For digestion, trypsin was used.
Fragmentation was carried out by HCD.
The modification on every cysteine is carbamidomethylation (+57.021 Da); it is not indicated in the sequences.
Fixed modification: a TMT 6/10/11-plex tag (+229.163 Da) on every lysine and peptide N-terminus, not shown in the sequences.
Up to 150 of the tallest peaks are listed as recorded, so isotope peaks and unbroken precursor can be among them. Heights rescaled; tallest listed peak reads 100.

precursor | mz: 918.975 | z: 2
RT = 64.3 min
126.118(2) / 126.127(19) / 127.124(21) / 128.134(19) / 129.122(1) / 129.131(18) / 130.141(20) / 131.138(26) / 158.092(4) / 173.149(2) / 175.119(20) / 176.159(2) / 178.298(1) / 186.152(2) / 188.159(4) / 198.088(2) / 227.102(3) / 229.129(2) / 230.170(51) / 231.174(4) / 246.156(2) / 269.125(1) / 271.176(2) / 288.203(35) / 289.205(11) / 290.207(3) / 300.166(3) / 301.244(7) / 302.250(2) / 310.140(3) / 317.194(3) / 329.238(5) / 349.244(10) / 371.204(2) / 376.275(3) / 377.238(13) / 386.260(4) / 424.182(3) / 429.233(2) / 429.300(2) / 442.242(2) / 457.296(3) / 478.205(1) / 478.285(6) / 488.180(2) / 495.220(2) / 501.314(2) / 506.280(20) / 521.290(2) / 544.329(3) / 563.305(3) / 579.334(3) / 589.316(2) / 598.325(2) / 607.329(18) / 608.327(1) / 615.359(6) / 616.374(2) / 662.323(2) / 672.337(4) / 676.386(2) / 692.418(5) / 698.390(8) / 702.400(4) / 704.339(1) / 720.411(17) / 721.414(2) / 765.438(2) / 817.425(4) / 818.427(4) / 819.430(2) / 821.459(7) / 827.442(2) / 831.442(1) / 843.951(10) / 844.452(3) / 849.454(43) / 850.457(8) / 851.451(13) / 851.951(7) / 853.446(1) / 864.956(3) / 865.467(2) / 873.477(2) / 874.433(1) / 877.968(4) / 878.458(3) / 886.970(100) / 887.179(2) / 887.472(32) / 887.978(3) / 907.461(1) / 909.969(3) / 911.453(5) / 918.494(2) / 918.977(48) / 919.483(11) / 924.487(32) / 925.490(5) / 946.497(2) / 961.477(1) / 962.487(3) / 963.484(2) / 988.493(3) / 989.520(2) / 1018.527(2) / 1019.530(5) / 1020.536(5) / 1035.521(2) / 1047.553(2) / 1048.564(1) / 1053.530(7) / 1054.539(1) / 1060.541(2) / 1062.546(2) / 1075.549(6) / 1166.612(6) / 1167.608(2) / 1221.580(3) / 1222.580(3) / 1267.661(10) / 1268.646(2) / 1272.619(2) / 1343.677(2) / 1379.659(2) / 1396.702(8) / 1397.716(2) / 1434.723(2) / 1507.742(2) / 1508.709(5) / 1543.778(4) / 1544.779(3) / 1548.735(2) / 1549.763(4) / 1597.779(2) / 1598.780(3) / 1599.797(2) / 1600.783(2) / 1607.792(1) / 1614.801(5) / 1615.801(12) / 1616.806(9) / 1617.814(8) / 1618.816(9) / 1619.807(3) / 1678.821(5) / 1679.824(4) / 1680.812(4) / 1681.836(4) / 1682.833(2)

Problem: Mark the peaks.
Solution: reporter ion at 126.118 | reporter ion at 126.127 | reporter ion at 127.124 | reporter ion at 128.134 | reporter ion at 129.131 | reporter ion at 130.141 | reporter ion at 131.138 | y1-NH3 at 158.092 | y1 at 175.119 | y2-NH3 at 229.129 | intact tag at 230.170 | intact tag isotope at 231.174 | y2 at 246.156 | y3-NH3 at 300.166 | y3 at 317.194 | a1 at 349.244 | b1 at 377.238 | a2 at 478.285 | int(PEM[Oxidation]N) at 488.180 | y5 at 501.314 | b2 at 506.280 | a3 at 579.334 | b3-H2O at 589.316 | y6-NH3 at 598.325 | b3 at 607.329 | b3 isotope at 608.327 | y6 at 615.359 | a4 at 692.418 | y7-CH4SO at 698.390 | b4-H2O at 702.400 | b4 at 720.411 | b4 isotope at 721.414 | a5 at 821.459 | b5-H2O at 831.442 | b5 at 849.454 | b5 isotope at 850.457 | precursor-CH4SO++ at 886.970 | precursor-CH4SO++ isotope at 887.472 | precursor-CH4SO++ 2nd isotope at 887.978 | precursor-H2O++ at 909.969 | precursor++ at 918.977 | precursor++ isotope at 919.483 | y9-CH4SO at 924.487 | y9-CH4SO isotope at 925.490 | y9 at 988.493 | a7 at 1047.553 | a7 isotope at 1048.564 | y10-CH4SO at 1053.530 | y10-CH4SO isotope at 1054.539 | b7 at 1075.549 | y11-CH4SO at 1166.612 | y11-CH4SO isotope at 1167.608 | b8 at 1222.580 | y12-CH4SO at 1267.661 | y13-CH4SO at 1396.702 | y13-CH4SO isotope at 1397.716

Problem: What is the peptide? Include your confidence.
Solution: FETLEPEM[Oxidation]NALAAR
Confidence in the match: 99%
Also possible: none close
Probable co-eluting peptide: VGASASDGSVCVLDLR [z=2] - y2 at 288.203 | b2 at 386.260 | b3 at 457.296 | b4 at 544.329 | b7 at 817.425 | b9 at 961.477 | y9 at 1018.527 | b10 at 1060.541